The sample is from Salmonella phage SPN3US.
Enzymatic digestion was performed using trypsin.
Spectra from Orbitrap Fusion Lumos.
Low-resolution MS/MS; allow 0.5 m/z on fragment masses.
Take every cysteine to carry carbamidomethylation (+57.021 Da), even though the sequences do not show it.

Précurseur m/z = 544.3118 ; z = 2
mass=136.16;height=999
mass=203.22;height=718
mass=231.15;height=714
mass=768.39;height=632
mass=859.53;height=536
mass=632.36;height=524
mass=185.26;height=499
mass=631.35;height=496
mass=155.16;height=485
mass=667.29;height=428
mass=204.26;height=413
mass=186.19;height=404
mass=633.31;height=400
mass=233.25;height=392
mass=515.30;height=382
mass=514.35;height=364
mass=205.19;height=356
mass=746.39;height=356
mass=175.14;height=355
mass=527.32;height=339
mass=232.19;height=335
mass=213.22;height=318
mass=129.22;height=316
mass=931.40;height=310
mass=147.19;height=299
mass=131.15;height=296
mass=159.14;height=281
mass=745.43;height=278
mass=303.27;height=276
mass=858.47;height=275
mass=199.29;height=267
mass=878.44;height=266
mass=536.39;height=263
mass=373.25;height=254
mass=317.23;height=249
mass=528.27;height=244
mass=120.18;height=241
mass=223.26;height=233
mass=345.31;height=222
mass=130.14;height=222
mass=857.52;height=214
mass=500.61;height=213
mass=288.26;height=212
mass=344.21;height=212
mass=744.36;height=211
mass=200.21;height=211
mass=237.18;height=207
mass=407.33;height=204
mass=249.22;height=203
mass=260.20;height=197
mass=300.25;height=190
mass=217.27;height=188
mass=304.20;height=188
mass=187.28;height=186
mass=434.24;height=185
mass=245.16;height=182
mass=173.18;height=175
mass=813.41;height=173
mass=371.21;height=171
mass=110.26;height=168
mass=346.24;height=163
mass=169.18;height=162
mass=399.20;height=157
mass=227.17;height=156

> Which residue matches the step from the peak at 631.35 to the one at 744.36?
A residue mass of 113.08, that of leucine or isoleucine (L/I), matches the observed gap of 113.01.

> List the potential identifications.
{"VMLLGAGELGK": "99%"}

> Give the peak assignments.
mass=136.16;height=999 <unknown>
mass=203.22;height=718 <a2>
mass=231.15;height=714 <b2>
mass=768.39;height=632 <unknown>
mass=859.53;height=536 <unknown>
mass=632.36;height=524 <unknown>
mass=185.26;height=499 <unknown>
mass=631.35;height=496 <y7>
mass=155.16;height=485 <unknown>
mass=667.29;height=428 <unknown>
mass=204.26;height=413 <unknown>
mass=186.19;height=404 <unknown>
mass=633.31;height=400 <unknown>
mass=233.25;height=392 <unknown>
mass=515.30;height=382 <unknown>
mass=514.35;height=364 <b5>
mass=205.19;height=356 <unknown>
mass=746.39;height=356 <unknown>
mass=175.14;height=355 <unknown>
mass=527.32;height=339 <unknown>
mass=232.19;height=335 <unknown>
mass=213.22;height=318 <b2-H2O>
mass=129.22;height=316 <y1-H2O>
mass=931.40;height=310 <unknown>
mass=147.19;height=299 <y1>
mass=131.15;height=296 <unknown>
mass=159.14;height=281 <unknown>
mass=745.43;height=278 <unknown>
mass=303.27;height=276 <unknown>
mass=858.47;height=275 <unknown>
mass=199.29;height=267 <unknown>
mass=878.44;height=266 <unknown>
mass=536.39;height=263 <unknown>
mass=373.25;height=254 <unknown>
mass=317.23;height=249 <y3>
mass=528.27;height=244 <unknown>
mass=120.18;height=241 <unknown>
mass=223.26;height=233 <unknown>
mass=345.31;height=222 <unknown>
mass=130.14;height=222 <unknown>
mass=857.52;height=214 <y9>
mass=500.61;height=213 <unknown>
mass=288.26;height=212 <unknown>
mass=344.21;height=212 <b3>
mass=744.36;height=211 <y8>
mass=200.21;height=211 <unknown>
mass=237.18;height=207 <unknown>
mass=407.33;height=204 <unknown>
mass=249.22;height=203 <unknown>
mass=260.20;height=197 <unknown>
mass=300.25;height=190 <y3-NH3>
mass=217.27;height=188 <unknown>
mass=304.20;height=188 <unknown>
mass=187.28;height=186 <unknown>
mass=434.24;height=185 <unknown>
mass=245.16;height=182 <unknown>
mass=173.18;height=175 <unknown>
mass=813.41;height=173 <unknown>
mass=371.21;height=171 <unknown>
mass=110.26;height=168 <unknown>
mass=346.24;height=163 <unknown>
mass=169.18;height=162 <unknown>
mass=399.20;height=157 <unknown>
mass=227.17;height=156 <unknown>

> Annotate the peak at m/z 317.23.
The ion observed at m/z 317.23 is y3. It represents the last 3 residues (LGK), charge 1+.